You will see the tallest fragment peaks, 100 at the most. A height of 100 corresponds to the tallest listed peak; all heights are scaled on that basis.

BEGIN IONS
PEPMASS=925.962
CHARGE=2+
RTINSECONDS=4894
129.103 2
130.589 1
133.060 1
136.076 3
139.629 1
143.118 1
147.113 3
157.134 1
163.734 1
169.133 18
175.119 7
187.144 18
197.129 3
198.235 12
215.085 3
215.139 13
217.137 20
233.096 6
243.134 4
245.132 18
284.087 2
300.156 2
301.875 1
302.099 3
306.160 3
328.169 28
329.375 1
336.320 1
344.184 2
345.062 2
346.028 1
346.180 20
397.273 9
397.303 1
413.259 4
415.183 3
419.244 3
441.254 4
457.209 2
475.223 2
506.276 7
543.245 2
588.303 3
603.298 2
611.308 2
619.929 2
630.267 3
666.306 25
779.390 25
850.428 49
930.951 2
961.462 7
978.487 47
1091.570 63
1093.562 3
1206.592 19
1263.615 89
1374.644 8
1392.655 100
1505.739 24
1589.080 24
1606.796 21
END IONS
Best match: IMTIEGDLQAIC[+57.0215]SIMR
How sure: very high
Modified residues: carbamidomethylation on C12; Calculated mass: 1849.9100 Da; Share of listed intensity explained: 86%; Bond coverage: 14 of 15; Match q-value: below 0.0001; Neutral mass: 1849.909 Da; Residues the ladder does not order: I1-M2
Peak identities: 175.12 y1, 306.16 y2, 419.24 y3, 506.28 y4, 666.31 y5, 779.39 y6, 850.43 y7, 978.49 y8, 1091.57 y9, 1206.59 y10, 1263.62 y11, 1392.66 y12, 1505.74 y13, 1606.80 y14, 245.13 b2, 346.18 b3, 588.30 b5, 961.46 y8-NH3, 1374.64 y12-H2O, 328.17 b3-H2O, 441.25 b4-H2O, 217.14 a2, 187.14 TI-CO internal, 197.13 TI-H2O internal, 215.09 MT-H2O internal, 215.14 TI internal, 233.10 MT internal, 243.13 IE internal, 284.09 EGD-H2O internal, 300.16 IEG internal, 302.10 EGD internal, 344.18 TIE internal, 415.18 IEGD internal, 475.22 MTIE internal

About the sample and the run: Species: Schistosoma mansoni. Proteins were proteolysed with trypsin.